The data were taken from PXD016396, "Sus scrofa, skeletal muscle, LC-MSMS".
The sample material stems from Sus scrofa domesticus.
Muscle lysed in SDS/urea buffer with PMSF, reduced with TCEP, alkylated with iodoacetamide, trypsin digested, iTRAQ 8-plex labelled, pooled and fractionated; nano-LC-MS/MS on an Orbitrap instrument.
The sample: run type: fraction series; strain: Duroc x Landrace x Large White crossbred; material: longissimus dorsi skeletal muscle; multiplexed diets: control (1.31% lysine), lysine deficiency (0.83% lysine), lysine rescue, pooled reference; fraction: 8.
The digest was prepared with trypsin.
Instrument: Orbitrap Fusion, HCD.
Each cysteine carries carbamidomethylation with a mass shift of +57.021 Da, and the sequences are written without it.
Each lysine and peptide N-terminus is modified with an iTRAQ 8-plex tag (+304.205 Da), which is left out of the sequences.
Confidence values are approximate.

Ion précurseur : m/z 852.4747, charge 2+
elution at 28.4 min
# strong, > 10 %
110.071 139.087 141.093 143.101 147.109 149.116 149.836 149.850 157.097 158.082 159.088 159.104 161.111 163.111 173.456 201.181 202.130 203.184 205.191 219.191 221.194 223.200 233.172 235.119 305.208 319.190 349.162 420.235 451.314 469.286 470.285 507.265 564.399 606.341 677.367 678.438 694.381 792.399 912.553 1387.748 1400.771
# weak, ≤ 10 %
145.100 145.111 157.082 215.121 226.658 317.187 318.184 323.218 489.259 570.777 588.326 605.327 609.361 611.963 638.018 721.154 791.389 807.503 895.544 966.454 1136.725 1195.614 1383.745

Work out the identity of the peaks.
451.314: y1
564.399: y2
678.438: y3
912.553: y5
420.235: b1
507.265: b2
606.341: b3
677.367: b4
792.399: b5
570.777: b8++
489.259: b2-H2O
588.326: b3-H2O
110.071: imm(H)
305.208: cleaved tag

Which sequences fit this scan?
DSVADPHNLK - confident, 99%

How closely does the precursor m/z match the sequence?
-6.8 ppm, based on a calculated m/z of 852.4805.